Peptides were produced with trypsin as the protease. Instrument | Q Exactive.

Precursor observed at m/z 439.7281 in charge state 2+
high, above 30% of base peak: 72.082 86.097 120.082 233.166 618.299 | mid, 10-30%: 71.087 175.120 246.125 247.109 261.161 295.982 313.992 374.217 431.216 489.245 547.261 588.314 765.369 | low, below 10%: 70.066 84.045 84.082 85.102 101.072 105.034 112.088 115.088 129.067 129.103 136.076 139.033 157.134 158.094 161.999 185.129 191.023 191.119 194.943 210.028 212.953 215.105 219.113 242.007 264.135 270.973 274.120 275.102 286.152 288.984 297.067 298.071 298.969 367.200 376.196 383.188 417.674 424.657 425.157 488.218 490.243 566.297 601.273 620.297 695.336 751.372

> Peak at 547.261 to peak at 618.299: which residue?
The peaks are 71.038 apart, matching alanine (A) with residue mass 71.037.

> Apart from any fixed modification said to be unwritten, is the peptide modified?
The answer is no.

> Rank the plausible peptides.
LFAGNSNR
Confidence: 0.99

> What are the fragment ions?
  86.097 Imm-L/I
  101.072 AG-CO internal
  112.088 Imm-R-NH3
  120.082 Imm-F
  129.067 AG internal
  158.094 y1-NH3
  175.120 y1
  191.119 FA-CO internal
  219.113 FA internal
  233.166 a2
  261.161 b2
  376.196 y3
  383.188 y7++
  431.216 precursor-NH3++
  490.243 y4
  547.261 y5
  601.273 y6-NH3
  618.299 y6
  765.369 y7

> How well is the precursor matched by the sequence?
m/z calculated: 439.7276. Resulting error: +1.2 ppm.

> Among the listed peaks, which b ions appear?
b2.

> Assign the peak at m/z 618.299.
The peak at m/z 618.299 is assigned to y6, which represents the last 6 residues (AGNSNR), charge 1+.

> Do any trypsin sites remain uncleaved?
No missed cleavages.